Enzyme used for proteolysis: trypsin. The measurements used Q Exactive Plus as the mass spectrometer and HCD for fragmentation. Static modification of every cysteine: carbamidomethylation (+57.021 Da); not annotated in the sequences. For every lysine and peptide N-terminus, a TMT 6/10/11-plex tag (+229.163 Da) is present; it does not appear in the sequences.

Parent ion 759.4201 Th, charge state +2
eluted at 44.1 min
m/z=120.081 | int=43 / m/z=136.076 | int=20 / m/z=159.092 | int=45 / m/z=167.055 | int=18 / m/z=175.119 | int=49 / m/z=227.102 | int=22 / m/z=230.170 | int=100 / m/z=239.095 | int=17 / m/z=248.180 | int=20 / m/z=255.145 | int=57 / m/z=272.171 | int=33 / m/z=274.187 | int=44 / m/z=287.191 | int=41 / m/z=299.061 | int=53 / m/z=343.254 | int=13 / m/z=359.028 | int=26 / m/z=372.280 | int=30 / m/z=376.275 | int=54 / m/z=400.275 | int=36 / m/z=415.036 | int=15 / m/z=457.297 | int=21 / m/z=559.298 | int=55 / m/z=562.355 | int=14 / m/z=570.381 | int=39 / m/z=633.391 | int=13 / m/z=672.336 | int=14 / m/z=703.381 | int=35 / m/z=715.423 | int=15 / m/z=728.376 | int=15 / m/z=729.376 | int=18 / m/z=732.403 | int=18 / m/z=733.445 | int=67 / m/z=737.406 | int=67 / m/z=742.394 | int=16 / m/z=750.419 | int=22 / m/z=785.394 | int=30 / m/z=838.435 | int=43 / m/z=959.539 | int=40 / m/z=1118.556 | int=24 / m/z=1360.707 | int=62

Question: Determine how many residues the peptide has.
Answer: 11 amino acid residues.

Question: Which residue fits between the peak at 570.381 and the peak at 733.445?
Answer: Measured gap 163.064 versus residue mass 163.063: a match to tyrosine (Y).

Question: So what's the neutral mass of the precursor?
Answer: A neutral mass of 1516.826 Da follows from (m/z − 1.00728) × 2.

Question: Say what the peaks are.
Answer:
175.12	y1 +R
272.17	y2 +P
559.30	y4 +WT
785.39	y6 +PE
1118.56	y9 +GLY
287.19	b1 +G
400.28	b2 +I
457.30	b3 +G
570.38	b4 +L
733.45	b5 +Y
959.54	b7 +PE
255.15	y2-NH3
372.28	a2
750.42	precursor-H2O(2+)
227.10	int. PE
136.08	immonium Y
159.09	immonium W
230.17	intact tag

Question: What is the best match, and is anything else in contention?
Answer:
1) GIGLYPEWTPR - firm